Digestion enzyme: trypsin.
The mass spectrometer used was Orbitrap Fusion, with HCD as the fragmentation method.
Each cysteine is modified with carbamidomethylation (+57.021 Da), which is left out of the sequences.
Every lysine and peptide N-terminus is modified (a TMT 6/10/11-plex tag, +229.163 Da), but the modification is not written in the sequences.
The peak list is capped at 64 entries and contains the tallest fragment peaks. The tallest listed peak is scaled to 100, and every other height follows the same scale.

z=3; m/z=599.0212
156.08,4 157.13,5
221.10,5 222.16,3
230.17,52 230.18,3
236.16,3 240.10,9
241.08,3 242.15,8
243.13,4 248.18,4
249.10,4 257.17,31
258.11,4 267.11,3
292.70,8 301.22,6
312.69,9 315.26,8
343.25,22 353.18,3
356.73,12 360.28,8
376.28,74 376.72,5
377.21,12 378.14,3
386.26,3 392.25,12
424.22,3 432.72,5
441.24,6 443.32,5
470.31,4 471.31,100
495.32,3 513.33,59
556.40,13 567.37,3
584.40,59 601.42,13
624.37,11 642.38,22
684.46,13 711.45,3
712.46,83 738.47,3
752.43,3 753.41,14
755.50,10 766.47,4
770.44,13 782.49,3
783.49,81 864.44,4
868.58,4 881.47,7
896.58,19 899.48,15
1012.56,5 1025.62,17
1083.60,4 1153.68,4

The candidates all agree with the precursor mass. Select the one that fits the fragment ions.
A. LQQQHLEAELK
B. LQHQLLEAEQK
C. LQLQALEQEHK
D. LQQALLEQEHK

Which one? C, LQLQALEQEHK. Matching the b and y ions to the spectrum gives 3 for A, 3 for B, 16 for C and 13 for D.

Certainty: firm, 99%
Fragment matches:
230.17 → intact tag
240.10 → internal EQ-H2O
242.15 → internal QL
243.13 → internal LE
249.10 → internal EH-H2O
257.17 → y2++
258.11 → internal EQ
267.11 → internal EH
312.69 → y3-H2O++
315.26 → a1
343.25 → b1
376.28 → y1
376.72 → y4-H2O++
377.21 → y4-NH3++
441.24 → y5-H2O++
443.32 → a2
471.31 → b2
495.32 → y2-H2O
513.33 → y2
556.40 → a3
567.37 → b3-NH3
584.40 → b3
624.37 → y3-H2O
642.38 → y3
684.46 → a4
712.46 → b4
752.43 → y4-H2O
753.41 → y4-NH3
755.50 → a5
766.47 → b5-NH3
770.44 → y4
783.49 → b5
868.58 → a6
881.47 → y5-H2O
896.58 → b6
899.48 → y5
1012.56 → y6
1025.62 → b7
1083.60 → y7
1153.68 → b8